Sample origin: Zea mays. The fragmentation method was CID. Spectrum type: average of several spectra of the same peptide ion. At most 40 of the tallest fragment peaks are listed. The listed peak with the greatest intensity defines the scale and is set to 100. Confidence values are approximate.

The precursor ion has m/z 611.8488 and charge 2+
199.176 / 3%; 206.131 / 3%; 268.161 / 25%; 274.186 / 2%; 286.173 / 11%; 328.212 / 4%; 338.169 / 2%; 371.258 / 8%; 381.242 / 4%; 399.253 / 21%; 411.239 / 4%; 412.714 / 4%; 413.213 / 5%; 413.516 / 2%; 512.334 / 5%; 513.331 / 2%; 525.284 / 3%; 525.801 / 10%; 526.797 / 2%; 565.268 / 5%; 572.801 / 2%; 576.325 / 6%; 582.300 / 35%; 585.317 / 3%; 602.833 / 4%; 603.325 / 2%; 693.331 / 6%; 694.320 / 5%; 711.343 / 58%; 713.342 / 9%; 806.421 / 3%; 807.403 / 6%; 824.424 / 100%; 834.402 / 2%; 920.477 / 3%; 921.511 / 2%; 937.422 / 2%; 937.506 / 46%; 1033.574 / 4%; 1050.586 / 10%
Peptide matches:
1. ATLIIEGNHVR (confidence 99%)
Chemical formula: C53H91N17O16; Residues whose order the peaks leave open: V10-R11
Peak assignments: y_7+ at 824.424 | y_6+ at 711.343 | y_8+ at 937.506 | y_5+ at 582.300 | b_3-H2O+ at 268.161 | b_4+ at 399.253 | b_3+ at 286.173 | y_9+ at 1050.586 | y_9++ at 525.801 | a_4+ at 371.258 | y_7-NH3+ at 807.403 | y_6-H2O+ at 693.331 | y_10++ at 576.325 | y_5-NH3+ at 565.268 | b_5+ at 512.334 | y_6-NH3+ at 694.320 | b_4-H2O+ at 381.242 | y_3+ at 411.239 | p-H2O++ at 602.833 | internal TLI at 328.212 | y_7++ at 412.714 | y_9-NH3+ at 1033.574 | y_7-H2O+ at 806.421 | y_4+ at 525.284 | y_8-NH3+ at 920.477 | b_5+ isotope at 513.331 | y_2+ at 274.186 | p-NH3++ at 603.325